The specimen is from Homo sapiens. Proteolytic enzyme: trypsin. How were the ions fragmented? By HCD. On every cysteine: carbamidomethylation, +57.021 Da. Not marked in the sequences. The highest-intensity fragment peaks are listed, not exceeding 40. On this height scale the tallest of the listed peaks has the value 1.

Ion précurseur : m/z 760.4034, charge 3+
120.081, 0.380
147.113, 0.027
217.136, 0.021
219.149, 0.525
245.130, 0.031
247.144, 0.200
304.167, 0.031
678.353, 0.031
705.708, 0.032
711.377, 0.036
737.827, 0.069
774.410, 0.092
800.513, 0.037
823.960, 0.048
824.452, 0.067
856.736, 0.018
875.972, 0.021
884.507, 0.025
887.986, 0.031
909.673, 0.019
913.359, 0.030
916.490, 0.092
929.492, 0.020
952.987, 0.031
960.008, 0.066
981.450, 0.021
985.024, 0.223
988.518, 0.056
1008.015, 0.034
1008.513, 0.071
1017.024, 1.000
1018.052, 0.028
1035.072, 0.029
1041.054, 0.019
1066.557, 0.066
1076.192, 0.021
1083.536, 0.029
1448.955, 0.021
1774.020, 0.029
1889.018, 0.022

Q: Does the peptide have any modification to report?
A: Yes, as follows: oxidation on M13.

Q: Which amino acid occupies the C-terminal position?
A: Lysine, i.e. K.

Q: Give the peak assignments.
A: 120.081 is F immonium, 147.113 is y_1, 219.149 is a_2, 247.144 is b_2, 304.167 is b_3, 678.353 is y_19^3+, 711.377 is y_20^3+, 774.410 is y_13^2+, 800.513 is y_7, 823.960 is y_14^2+, 887.986 is y_15^2+, 916.490 is y_16^2+, 960.008 is y_17^2+, 985.024 is y_19-CH4SO^2+, 988.518 is y_18^2+, 1008.015 is y_19-H2O^2+, 1008.513 is b_19-H2O^2+, 1017.024 is y_19^2+, 1066.557 is y_20^2+

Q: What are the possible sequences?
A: FVGGSGQVSERIM(ox)DLLGDRVK (prob. 90%)